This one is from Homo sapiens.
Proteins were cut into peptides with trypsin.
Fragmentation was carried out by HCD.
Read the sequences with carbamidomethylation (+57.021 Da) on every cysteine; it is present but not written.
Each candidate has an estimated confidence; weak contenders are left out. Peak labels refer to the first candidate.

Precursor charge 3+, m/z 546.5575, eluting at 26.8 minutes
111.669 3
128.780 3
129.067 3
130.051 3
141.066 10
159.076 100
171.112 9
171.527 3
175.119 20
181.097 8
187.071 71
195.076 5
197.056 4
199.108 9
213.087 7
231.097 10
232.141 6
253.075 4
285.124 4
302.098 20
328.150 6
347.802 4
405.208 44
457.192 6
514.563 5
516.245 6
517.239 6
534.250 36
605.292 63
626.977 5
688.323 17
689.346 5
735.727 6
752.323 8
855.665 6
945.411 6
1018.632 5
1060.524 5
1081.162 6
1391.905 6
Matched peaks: 175.119 = y1 +R | 405.208 = y3 +TE | 534.250 = y4 +E | 605.292 = y5 +A | 752.323 = y6 +M(+15.99) | 187.071 = b2 +DA | 302.098 = b3 +D | 516.245 = y4-H2O | 688.323 = y6-CH4SO | 159.076 = a2 | 171.112 = int PT-CO | 181.097 = int PT-H2O | 199.108 = int PT | 213.087 = int DP | 231.097 = int TE | 328.150 = int PTE | 457.192 = int PTEE
Hits:
1) DADPTEEQM(+15.99)AETER (prob. 99%)
Modified residues: oxidation on M9
Molecular formula: C63H100N18O31S
Monoisotopic mass: 1636.6523 Da
Cleavages seen: 7 of 13
Protein: Telomeric repeat-binding factor 1 (TERF1, P54274)
Order taken from the database: D1-A2, P4-Q8, T12-E13